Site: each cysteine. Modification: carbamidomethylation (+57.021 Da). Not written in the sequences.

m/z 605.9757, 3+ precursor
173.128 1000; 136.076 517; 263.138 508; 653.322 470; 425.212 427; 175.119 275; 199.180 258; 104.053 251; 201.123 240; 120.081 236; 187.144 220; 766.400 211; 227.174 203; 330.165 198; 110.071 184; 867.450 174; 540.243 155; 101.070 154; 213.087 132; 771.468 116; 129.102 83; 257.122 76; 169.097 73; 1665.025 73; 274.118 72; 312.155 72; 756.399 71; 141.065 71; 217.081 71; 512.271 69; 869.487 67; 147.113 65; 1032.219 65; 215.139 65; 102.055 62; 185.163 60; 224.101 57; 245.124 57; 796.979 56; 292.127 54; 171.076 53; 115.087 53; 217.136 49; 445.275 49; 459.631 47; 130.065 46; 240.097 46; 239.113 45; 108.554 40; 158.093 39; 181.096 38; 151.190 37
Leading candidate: SIETVYQQTLLDYSR
Probability: 99%
Mods: none
Formula: C80H126N20O28
Mass error: +0.1 ppm
Bond coverage: 8 of 14
Observed mass: 1814.905 Da
Stretches of unproven order: S1-I2, T4-Q8, Y13-S14
Matched peaks:
ion	m/z
immonium Q	101.07
immonium E	102.06
immonium Y	136.08
y1-NH3	158.09
a2	173.13
y1	175.12
int TL-CO	187.14
int LL-CO	199.18
b2	201.12
int TL	215.14
int LL	227.17
y2-NH3	245.12
int QQ	257.12
int VY	263.14
int YQ	292.13
b3-H2O	312.16
b3	330.17
y3	425.21
b5-H2O	512.27
y4	540.24
y5	653.32
y6	766.40
y7	867.45

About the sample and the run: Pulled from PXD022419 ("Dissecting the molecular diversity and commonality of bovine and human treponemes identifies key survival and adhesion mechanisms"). Conditions of this sample: material: cell pellet. The protease used was trypsin. MS instrument: Q Exactive.